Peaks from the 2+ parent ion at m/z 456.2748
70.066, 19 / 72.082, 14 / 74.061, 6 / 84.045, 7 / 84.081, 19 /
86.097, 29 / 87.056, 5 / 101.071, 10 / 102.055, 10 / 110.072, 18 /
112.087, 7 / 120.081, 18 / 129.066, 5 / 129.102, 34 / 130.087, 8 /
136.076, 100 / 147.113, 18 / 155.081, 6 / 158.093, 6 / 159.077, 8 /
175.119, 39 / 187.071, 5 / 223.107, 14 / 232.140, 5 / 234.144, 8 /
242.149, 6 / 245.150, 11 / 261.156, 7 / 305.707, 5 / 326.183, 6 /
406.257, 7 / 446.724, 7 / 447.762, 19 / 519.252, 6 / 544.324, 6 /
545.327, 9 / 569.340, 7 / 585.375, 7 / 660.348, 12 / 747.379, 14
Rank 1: RLEVAPAR
Confidence: 0.90
Modified residues: none
Calculated mass: 910.5348 Da
Species: Ectocarpus siliculosus
Measured neutral mass: 910.535 Da
Residues whose order the peaks leave open: R1-A5, P6-A7
Interpreted peaks: 175.119 = y1, 569.340 = b5, 158.093 = y1-NH3, 326.183 = y3-NH3, 447.762 = precursor-NH3^2+, 70.066 = imm P, 72.082 = imm V, 84.045 = imm E-H2O, 86.097 = imm L/I, 102.055 = imm E, 112.087 = imm R-NH3

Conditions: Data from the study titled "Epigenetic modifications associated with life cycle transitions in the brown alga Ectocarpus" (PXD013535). The material is from Ectocarpus siliculosus. Sample conditions: strain: Ec32; material: histones from isolated nuclei; extract: acid-extracted histones, SDS-PAGE gel band, protease digest. The protein sample was treated with trypsin for digestion. The mass spectrometer used was Q Exactive HF-X, with HCD as the fragmentation method.